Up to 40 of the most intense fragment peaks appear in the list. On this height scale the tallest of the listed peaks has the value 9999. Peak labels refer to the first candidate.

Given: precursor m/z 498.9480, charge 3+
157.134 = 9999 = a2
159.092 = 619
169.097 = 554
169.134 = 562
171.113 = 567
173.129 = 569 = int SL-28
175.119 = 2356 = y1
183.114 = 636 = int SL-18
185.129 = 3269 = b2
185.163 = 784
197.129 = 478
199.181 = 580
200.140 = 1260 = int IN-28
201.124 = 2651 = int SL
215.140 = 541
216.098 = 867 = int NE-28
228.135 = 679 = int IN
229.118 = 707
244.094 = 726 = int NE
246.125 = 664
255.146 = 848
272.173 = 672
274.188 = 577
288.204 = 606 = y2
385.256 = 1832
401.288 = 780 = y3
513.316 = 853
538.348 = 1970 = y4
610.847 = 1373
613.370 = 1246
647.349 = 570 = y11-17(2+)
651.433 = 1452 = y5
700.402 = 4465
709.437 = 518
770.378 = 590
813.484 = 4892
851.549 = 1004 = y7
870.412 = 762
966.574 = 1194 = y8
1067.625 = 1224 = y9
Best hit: AINETDSLLHILR - almost certain, 99%
Calculated monoisotopic mass: 1493.8202 Da; Precursor error: +1.3 ppm; Organism: Bombyx mori; Neutral mass: 1493.822 Da; Stretches of unproven order: A1-I2, N3-E4, S7-L8

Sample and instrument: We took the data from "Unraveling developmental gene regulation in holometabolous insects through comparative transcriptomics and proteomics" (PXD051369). The sample derives from Bombyx mori. Sample conditions: material: whole animal; time: pupa, day 3 post-pupation; stage: pupa. The enzyme used for digestion was trypsin. The measurements used Orbitrap Exploris 480 as the mass spectrometer and HCD for fragmentation.